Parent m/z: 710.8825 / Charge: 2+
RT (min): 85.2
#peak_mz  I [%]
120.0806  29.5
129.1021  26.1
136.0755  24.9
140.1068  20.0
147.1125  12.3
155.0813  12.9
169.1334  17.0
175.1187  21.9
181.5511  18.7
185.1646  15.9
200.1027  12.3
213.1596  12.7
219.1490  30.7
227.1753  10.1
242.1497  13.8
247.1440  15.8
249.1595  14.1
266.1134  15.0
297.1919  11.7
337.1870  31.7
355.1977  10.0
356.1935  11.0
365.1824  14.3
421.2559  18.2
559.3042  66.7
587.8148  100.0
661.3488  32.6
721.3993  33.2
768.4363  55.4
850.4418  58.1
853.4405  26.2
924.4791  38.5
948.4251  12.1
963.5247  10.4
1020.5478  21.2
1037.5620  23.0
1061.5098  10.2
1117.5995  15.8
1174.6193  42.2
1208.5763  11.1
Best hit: VFGPGIEGKDVFR
Estimated probability: 0.99
Elemental formula: C66H101N17O18 | Matched intensity: 52% | Protein's organism: Homo sapiens | Observed mass: 1419.750 Da
Fragment assignments: 120.0806 is imm F, 155.0813 is int(GP), 175.1187 is y1, 219.1490 is a2, 247.1440 is b2, 421.2559 is y3, 559.3042 is y10^2, 587.8148 is y11^2, 661.3488 is y12^2, 721.3993 is y6, 850.4418 is y7, 963.5247 is y8, 1020.5478 is y9, 1117.5995 is y10, 1174.6193 is y11

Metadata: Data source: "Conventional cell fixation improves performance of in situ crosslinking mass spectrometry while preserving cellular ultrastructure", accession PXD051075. Organisms in this study: Escherichia coli and Homo sapiens. Sample details: strain: A549; material: cells; treatment: no fixation; dose: 1 mM labeling reagent; time: 30 min labeling; medium: Ham's F-12K with 10% FBS. The protease used was trypsin. Spectra were recorded on Orbitrap Eclipse using HCD fragmentation.